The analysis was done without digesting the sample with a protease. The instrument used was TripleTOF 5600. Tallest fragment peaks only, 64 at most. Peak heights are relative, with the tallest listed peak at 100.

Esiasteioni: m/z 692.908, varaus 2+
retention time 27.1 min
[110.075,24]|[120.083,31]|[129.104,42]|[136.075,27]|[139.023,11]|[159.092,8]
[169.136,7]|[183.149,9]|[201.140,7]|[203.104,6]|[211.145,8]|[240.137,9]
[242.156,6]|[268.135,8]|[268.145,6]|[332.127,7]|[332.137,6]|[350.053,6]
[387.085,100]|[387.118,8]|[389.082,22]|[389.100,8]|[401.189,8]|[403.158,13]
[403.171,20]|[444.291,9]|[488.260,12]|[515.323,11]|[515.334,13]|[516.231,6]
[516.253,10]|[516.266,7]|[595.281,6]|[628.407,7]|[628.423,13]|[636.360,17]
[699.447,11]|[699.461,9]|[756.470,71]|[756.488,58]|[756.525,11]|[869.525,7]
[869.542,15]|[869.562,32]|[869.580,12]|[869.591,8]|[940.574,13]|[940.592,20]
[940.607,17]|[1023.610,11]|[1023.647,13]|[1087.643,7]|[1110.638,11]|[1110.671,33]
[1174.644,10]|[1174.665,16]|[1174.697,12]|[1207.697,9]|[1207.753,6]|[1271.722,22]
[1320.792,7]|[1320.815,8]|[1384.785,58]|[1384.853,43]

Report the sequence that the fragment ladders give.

The precursor ion (m/z 692.908, charge 2+) has a neutral mass of 1383.801 Da.

y series, reading in from the C-terminus, initial value water plus a proton (19.018):
y(n) 444.291: +425.273 = an unassigned stretch
y(n) 515.334: +71.043 = A
y(n) 628.407: +113.073 = L/I
y(n) 699.447: +71.040 = A
y(n) 756.470: +57.023 = G
y(n) 869.562: +113.092 = L/I
y(n) 940.592: +71.030 = A
y(n) 1087.643: +147.051 = M(+15.99)
y(n) 1174.665: +87.022 = S
y(n) 1271.722: +97.057 = P
What remains between the final y ion and the whole peptide (MH+)? 113.09 = L/I

The b series goes from the N-terminus, and its starting value is a proton (1.007):
b2 211.145: +210.138 = possibly L/I + P (order not shown)
b(n) 516.253: +305.108 = an unassigned stretch

Sequence with mass gaps: LPSM[Oxidation]ALGALA(425.273 Da). Each L may be isoleucine.

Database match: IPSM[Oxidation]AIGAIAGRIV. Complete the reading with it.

- GRIV: calculated 425.275, observed 425.273
Whole peptide: calculated 1383.791 Da, measured 1383.801.

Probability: 0.99
Peak assignments: 444.291 is y4 | 515.334 is y5 | 628.407 is y6 | 699.447 is y7 | 756.470 is y8 | 869.562 is y9 | 940.592 is y10 | 1087.643 is y11 | 1174.665 is y12 | 1271.722 is y13 | 636.360 is y13 2+ | 211.145 is b2 | 516.253 is b5 | 1023.647 is y11-CH4SO | 1110.671 is y12-CH4SO | 183.149 is a2 | 488.260 is a5 | 1384.785 is p | 332.127 is PSM[Oxidation] internal | 403.171 is PSM[Oxidation]A internal